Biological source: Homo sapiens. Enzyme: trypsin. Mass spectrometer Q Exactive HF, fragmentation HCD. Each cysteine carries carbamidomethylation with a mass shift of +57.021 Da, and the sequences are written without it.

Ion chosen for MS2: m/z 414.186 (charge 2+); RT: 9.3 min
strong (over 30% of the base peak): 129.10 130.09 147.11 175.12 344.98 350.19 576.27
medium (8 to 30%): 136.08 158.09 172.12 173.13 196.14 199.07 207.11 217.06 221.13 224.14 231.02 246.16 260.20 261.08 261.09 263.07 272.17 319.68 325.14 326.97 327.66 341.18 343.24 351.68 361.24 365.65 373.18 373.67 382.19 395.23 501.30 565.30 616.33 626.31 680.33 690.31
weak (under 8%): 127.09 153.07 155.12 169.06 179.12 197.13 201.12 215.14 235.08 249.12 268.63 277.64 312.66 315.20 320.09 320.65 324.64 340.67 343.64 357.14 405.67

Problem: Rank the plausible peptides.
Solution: M[Oxidation]DGM[Oxidation]TIK
Confidence: very strong
Lower-ranked matches: -

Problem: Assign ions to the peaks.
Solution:
- y1-18, 129.10
- y1-17, 130.09
- y1, 147.11
- b2-64, 199.07
- a2, 235.08
- y2, 260.20
- b2, 263.07
- b3, 320.09
- y6^2, 340.67
- y3-18, 343.24
- y3, 361.24
- parent-64^2, 382.19
- parent-17^2, 405.67
- y5-64, 501.30
- y5, 565.30
- y6-64, 616.33
- y6, 680.33

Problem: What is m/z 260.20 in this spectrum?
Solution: m/z 260.20 is identified as y2, representing the last 2 residues (IK), charge 1+.

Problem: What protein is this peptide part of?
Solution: Spliceosome associated factor 3, U4/U6 recycling protein (SART3, Q15020), residues 861 to 867.

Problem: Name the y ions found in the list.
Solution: y1, y2, y3, y5 and y6.

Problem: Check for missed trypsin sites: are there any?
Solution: It has none.